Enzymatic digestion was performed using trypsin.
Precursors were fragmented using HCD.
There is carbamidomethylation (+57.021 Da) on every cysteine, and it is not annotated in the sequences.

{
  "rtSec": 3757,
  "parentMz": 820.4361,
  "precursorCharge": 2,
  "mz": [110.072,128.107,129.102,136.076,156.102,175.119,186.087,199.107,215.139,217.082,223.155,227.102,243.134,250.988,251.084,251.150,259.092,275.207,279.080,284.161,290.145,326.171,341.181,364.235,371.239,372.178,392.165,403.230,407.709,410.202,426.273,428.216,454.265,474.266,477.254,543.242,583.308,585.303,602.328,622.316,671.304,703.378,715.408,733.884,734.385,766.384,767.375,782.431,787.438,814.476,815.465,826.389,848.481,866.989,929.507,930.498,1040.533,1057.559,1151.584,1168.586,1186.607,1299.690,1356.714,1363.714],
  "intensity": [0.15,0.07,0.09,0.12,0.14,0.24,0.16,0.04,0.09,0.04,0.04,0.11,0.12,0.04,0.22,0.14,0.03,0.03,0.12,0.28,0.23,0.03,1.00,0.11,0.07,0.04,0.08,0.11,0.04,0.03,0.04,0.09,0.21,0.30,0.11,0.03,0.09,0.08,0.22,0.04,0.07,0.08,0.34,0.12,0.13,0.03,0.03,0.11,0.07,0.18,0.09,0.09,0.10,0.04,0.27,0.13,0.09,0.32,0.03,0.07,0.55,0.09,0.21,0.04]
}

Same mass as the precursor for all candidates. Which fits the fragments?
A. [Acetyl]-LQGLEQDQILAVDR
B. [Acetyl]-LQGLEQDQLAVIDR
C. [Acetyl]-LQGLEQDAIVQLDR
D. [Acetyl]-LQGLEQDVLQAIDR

Option D: [Acetyl]-LQGLEQDVLQAIDR. Count the b and y ions that match: 14 for A, 15 for B, 15 for C and 18 for D.

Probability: 0.99
Fragment ions: 175.119 -> y1, 290.145 -> y2, 403.230 -> y3, 474.266 -> y4, 602.328 -> y5, 715.408 -> y6, 814.476 -> y7, 929.507 -> y8, 1057.559 -> y9, 1186.607 -> y10, 1299.690 -> y11, 1356.714 -> y12, 156.102 -> b1, 284.161 -> b2, 341.181 -> b3, 454.265 -> b4, 583.308 -> b5, 826.389 -> b7, 585.303 -> y5-NH3, 1040.533 -> y9-NH3, 1168.586 -> y10-H2O, 733.884 -> y13-H2O++, 128.107 -> a1, 426.273 -> a4, 186.087 -> QG internal, 215.139 -> LE-CO internal, 243.134 -> LE internal, 428.216 -> QGLE internal, 734.385 -> y13-H2O++ M+1